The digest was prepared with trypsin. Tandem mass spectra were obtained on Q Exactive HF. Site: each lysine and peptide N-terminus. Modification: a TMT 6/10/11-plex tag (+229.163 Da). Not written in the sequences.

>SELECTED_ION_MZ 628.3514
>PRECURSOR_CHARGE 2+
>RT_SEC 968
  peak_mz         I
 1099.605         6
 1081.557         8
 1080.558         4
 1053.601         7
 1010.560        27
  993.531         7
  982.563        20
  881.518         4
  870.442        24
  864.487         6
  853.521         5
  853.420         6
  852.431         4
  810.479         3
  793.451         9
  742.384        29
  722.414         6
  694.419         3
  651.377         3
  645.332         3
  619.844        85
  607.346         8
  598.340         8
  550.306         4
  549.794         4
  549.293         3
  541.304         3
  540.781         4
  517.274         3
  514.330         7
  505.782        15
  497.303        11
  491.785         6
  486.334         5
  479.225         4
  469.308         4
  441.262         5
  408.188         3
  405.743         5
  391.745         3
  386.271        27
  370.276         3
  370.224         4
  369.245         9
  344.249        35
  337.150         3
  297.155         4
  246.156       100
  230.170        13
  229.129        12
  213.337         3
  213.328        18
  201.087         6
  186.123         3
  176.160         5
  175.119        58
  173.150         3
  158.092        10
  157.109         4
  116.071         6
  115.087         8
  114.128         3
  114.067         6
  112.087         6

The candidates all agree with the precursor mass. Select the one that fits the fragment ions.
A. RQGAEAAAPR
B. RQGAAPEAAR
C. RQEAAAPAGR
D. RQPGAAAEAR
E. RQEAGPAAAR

Selected: D, RQPGAAAEAR. Looking at matched b and y ions, we get 7 for A, 12 for B, 7 for C, 16 for D and 10 for E.

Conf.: 0.99
Explained peaks: 175.119 (y1 +R) | 246.156 (y2 +A) | 517.274 (y5 +AAE) | 645.332 (y7 +GA) | 742.384 (y8 +P) | 870.442 (y9 +Q) | 386.271 (b1 +R) | 514.330 (b2 +Q) | 370.224 (b5^2 +PGA) | 810.479 (b6 +A) | 405.743 (b6^2) | 881.518 (b7 +A) | 441.262 (b7^2) | 1010.560 (b8 +E) | 505.782 (b8^2) | 541.304 (b9^2 +A) | 157.109 (y1-H2O) | 158.092 (y1-NH3) | 229.129 (y2-NH3) | 852.431 (y9-H2O) | 853.420 (y9-NH3) | 497.303 (b2-NH3) | 651.377 (b4-NH3) | 722.414 (b5-NH3) | 793.451 (b6-NH3) | 864.487 (b7-NH3) | 993.531 (b8-NH3) | 486.334 (a2) | 853.521 (a7) | 982.563 (a8) | 619.844 (p-NH3^2) | 201.087 (internal AE) | 297.155 (internal PGAA) | 112.087 (imm(R-NH3)) | 230.170 (cleaved tag)